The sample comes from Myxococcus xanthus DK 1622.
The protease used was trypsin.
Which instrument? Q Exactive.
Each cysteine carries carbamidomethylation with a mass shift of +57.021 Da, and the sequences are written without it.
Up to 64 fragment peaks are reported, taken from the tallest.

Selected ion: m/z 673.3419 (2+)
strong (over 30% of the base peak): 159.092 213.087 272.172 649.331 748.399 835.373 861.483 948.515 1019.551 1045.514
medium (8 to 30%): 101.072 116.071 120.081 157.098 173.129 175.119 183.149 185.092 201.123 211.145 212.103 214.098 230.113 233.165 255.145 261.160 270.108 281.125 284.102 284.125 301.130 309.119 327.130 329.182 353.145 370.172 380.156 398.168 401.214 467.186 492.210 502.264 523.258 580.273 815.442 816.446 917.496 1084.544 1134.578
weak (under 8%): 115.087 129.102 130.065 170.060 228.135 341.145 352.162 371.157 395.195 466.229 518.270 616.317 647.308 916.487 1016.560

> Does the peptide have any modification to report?
The answer is no.

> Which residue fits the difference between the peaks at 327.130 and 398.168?
That is a gap of 71.038, so it matches alanine (A) (residue mass 71.037).

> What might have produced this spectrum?
GGPDASLVFTEPR
Confidence: confident
Next best: none

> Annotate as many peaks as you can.
948.515	y8
748.399	y6
272.172	y2
649.331	y5
213.087	int(PD)
861.483	y7
1019.551	y9
120.081	imm. F
327.130	b4
270.108	int(GPD)
398.168	b5
502.264	y4
1134.578	y10
255.145	y2-NH3
284.125	int(PDA)
212.103	b3
185.092	int(PD-CO)
175.119	y1
309.119	b4-H2O
173.129	int(SL-CO)
370.172	a5
380.156	b5-H2O
401.214	y3
580.273	b7-H2O
201.123	int(SL)
467.186	b6-H2O
616.317	y11^2
371.157	int(PDAS)
341.145	int(GPDA)
Apparently also in the isolation window: WNPLGMETQNR (2+, m/z 673.32): b2 301.130, y4 518.270, y5 647.308, y7 835.373, y9 1045.514